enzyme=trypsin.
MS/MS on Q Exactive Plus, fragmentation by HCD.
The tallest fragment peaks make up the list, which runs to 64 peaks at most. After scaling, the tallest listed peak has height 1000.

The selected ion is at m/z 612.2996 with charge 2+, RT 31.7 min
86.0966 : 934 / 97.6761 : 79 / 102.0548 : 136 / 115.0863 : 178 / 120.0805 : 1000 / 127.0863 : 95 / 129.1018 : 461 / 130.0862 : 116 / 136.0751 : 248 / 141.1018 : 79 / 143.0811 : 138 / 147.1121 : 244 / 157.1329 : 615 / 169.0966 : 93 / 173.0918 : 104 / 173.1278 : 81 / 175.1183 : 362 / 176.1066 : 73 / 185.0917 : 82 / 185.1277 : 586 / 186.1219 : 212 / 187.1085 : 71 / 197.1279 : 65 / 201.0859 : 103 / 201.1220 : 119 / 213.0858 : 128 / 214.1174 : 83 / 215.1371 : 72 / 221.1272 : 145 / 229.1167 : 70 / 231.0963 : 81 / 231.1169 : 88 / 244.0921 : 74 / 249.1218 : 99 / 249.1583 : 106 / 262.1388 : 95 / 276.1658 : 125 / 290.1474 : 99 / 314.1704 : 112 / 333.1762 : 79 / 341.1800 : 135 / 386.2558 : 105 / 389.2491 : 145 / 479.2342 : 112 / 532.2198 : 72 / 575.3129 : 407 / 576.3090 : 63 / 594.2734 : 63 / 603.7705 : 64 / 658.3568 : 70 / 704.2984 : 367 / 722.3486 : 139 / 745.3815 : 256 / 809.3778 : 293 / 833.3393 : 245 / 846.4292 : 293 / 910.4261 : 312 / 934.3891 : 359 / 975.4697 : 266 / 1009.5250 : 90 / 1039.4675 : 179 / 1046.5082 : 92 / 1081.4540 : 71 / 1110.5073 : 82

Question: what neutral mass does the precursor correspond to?
Take the m/z, subtract 1.00728, multiply what remains by 2, and you get 1222.585 Da.

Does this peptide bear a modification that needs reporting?
Yes, record oxidation on M6.

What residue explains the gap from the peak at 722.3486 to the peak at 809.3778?
Spacing 87.0292 -> serine (S), residue mass 87.0320.

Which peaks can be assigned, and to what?
175.1183 = y1+ | 276.1658 = y2+ | 389.2491 = y3+ | 575.3129 = y5+ | 722.3486 = y6+ | 809.3778 = y7+ | 910.4261 = y8+ | 1039.4675 = y9+ | 1110.5073 = y10+ | 185.1277 = b2+ | 314.1704 = b3+ | 745.3815 = y7-CH4SO+ | 846.4292 = y8-CH4SO+ | 975.4697 = y9-CH4SO+ | 1046.5082 = y10-CH4SO+ | 157.1329 = a2+ | 86.0966 = imm(L/I) | 102.0548 = imm(E)

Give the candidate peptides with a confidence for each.
LAETSM[+15.9949]GELTR (almost certain)

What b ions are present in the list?
b2 and b3.

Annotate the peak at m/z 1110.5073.
The signal at m/z 1110.5073 corresponds to y10+, namely the last 10 residues (AETSMGELTR), charge 1+.

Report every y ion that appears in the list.
y1, y2, y3, y5, y6, y7, y8, y9 and y10.